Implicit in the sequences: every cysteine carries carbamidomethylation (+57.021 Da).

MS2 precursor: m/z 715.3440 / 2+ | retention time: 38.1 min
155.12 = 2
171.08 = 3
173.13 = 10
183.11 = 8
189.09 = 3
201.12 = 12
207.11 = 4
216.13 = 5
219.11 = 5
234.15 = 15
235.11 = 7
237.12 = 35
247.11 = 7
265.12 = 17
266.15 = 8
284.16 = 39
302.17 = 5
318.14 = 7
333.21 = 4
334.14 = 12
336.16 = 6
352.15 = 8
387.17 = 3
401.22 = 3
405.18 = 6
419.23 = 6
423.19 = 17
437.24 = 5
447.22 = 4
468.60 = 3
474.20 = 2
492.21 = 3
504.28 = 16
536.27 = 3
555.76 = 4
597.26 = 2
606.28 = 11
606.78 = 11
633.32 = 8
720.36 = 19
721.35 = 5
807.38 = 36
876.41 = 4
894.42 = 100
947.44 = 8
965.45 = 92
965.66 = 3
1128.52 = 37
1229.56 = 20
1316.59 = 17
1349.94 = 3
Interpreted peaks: 234.15 [y2], 333.21 [y3], 504.28 [y5], 633.32 [y6], 720.36 [y7], 807.38 [y8], 894.42 [y9], 965.45 [y10], 1128.52 [y11], 1229.56 [y12], 1316.59 [y13], 201.12 [b2], 302.17 [b3], 536.27 [b5], 216.13 [y2-H2O], 876.41 [y9-H2O], 947.44 [y10-H2O], 555.76 [y11-H2O++], 606.28 [y12-H2O++], 606.78 [y12-NH3++], 183.11 [b2-H2O], 284.16 [b3-H2O], 447.22 [b4-H2O], 173.13 [a2], 171.08 [int(ST-H2O)], 189.09 [int(ST)], 207.11 [int(YA-CO)], 235.11 [int(YA)], 237.12 [int(TY-CO)], 247.11 [int(TY-H2O)], 265.12 [int(TY)], 318.14 [int(TYA-H2O)], 334.14 [int(STY-H2O)], 336.16 [int(TYA)], 352.15 [int(STY)], 423.19 [int(STYA)]
Match: ISTYASSSEGNVSK
Certainty: 99%
Modifications: none | Formula: C59H96N16O25 | Monoisotopic mass: 1428.6733 Da | Mass error: +0.1 ppm | Matched intensity: 91% | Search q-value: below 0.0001 | From protein: Mannose-1-phosphate guanyltransferase (mpg, O66933) | Neutral mass: 1428.673 Da | Order not fixed by the main ion series: G10-N11, S13-K14

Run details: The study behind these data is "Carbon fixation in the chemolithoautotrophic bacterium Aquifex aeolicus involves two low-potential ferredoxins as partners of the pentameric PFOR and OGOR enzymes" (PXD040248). This sample is of Aquifex aeolicus origin. Recorded for this sample: strain: VF5; material: cells; medium: SME mineral medium with H2/CO2 and thiosulfate; time: late exponential phase; extract: soluble fraction. Protein cleavage by trypsin. Mass spectrometer Q Exactive, fragmentation HCD.